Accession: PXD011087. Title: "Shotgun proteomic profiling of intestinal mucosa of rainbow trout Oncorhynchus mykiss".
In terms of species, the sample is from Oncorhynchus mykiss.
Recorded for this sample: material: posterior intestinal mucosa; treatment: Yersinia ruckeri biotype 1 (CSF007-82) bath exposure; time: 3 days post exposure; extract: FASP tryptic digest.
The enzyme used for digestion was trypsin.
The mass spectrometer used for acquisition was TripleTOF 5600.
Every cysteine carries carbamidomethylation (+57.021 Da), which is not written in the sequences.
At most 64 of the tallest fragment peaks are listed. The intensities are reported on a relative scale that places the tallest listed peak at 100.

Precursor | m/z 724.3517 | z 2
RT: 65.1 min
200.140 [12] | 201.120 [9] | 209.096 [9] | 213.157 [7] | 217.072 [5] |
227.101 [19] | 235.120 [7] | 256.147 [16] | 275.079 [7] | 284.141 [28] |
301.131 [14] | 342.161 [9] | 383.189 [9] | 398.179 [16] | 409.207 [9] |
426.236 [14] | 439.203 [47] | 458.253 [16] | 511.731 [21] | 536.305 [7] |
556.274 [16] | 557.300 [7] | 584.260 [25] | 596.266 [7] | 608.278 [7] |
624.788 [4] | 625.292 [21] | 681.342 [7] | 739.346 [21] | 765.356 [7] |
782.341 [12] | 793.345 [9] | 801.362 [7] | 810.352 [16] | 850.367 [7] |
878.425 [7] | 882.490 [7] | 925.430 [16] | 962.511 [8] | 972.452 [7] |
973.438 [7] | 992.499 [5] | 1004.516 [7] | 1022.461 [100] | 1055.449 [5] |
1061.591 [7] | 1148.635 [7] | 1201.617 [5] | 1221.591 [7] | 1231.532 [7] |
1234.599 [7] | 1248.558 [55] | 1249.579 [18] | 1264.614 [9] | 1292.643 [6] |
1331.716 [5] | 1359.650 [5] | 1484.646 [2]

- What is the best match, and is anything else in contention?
  AKPEPWNWPWH, firm

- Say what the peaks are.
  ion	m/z
y7	1022.461
y9	1248.558
y3	439.203
internal PW	284.141
internal PWNW	584.260
y5	739.346
y4	625.292
y7++	511.731
internal PE	227.101
internal PW-CO	256.147
internal WN	301.131
b4	426.236
b2	200.140
y2	342.161
b4-NH3	409.207
y9-NH3	1231.532
b10	1292.643
y10-NH3	1359.650
y9++	624.788